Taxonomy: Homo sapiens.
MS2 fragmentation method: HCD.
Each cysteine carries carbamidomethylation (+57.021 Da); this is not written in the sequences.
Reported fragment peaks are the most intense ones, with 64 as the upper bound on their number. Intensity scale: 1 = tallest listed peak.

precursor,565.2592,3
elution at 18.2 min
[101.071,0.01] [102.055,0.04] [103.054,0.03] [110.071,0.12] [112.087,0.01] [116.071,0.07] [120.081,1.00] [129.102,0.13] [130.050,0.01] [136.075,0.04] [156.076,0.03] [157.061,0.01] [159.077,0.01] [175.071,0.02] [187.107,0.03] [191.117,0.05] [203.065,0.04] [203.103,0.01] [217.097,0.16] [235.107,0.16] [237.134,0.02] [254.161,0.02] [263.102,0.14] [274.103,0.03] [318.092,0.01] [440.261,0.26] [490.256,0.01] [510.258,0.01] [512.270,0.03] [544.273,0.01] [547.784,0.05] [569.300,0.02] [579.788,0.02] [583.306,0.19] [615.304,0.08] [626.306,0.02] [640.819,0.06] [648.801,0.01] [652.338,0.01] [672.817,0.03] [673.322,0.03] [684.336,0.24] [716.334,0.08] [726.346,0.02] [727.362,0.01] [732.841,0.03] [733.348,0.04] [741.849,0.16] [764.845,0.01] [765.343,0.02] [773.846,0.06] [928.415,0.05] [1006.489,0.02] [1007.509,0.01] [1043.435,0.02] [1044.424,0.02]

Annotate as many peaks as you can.
m/z 116.07: y1 +P
m/z 187.11: y2 +A
m/z 440.26: y4 +PR
m/z 569.30: y5 +E
m/z 716.33: y6 +M(ox)
m/z 544.27: y9++ +SQR
m/z 579.79: y10++ +A
m/z 615.30: y11++ +A
m/z 672.82: y12++ +D
m/z 773.85: y14++ +DS
m/z 263.10: b2 +FD
m/z 652.34: y6-CH4SO
m/z 512.27: y9-CH4SO++
m/z 547.78: y10-CH4SO++
m/z 583.31: y11-CH4SO++
m/z 640.82: y12-CH4SO++
m/z 741.85: y14-CH4SO++
m/z 764.85: y14-H2O++
m/z 765.34: y14-NH3++
m/z 235.11: a2
m/z 159.08: internal AS
m/z 175.07: internal DS-CO
m/z 203.07: internal DS
m/z 254.16: internal PR
m/z 274.10: internal SDA
m/z 318.09: internal DSD
m/z 101.07: Q immonium
m/z 102.06: E immonium
m/z 112.09: R-NH3 immonium
m/z 120.08: F immonium
m/z 673.32: y12++ iso1

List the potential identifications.
1. FDSDAASQRM(ox)EPRAP [secure, 99%]

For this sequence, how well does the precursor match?
That is an error of +1.9 ppm, since the calculated m/z is 565.2581.

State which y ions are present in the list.
y1, y2, y4, y5, y6, y9, y10, y11, y12 and y14.